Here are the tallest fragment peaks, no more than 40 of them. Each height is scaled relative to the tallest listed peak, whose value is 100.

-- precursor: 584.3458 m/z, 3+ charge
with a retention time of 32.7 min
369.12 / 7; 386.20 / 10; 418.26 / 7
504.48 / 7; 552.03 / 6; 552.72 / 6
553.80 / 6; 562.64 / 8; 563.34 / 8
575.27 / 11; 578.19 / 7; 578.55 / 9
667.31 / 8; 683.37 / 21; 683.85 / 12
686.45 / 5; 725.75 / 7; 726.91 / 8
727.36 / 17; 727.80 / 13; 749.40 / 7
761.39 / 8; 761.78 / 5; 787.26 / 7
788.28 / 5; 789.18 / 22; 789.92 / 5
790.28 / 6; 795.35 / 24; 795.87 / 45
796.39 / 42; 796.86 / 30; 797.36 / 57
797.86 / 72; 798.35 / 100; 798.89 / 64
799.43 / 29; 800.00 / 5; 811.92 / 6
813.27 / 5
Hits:
* (tmtpro)-LAC(cam)GLNK(tmtpro)PNR [0.90]
Elemental formula: C63[13C]14H133N19[15N]4O20S
Theoretical neutral mass: 1750.0169 Da
Mass error: -0.8 ppm
Intensity explained: 12%
Bonds covered: 4 of 9
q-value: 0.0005
Taxon: Homo sapiens
Peaks accounted for:
386.20	y3
418.26	b1
552.03	y7(2+)
578.55	parent-H2O(3+)
667.31	y9(2+)
683.37	b7(2+)
789.18	b9(2+)

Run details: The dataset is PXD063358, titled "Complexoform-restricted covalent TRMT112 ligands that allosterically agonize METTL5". The sample was sourced from Homo sapiens. Sample details: strain: Ramos; material: cells; extract: streptavidin enrichment of probe-labelled proteins (protein-directed ABPP); method: TMT multiplex, MS3, Orbitrap; multiplexed conditions: DMSO or competitors FWG-1A, FWG-1B, FWG-2A, FWG-2B (50 µM, 3 h) followed by alkyne probes FWG-3A, FWG-3B, FWG-4A, FWG-4B (10 µM, 1 h); fraction: 10. The digestion used trypsin. Fragmentation method: CID. Fragments were measured at unit resolution, so match them within 0.5 m/z.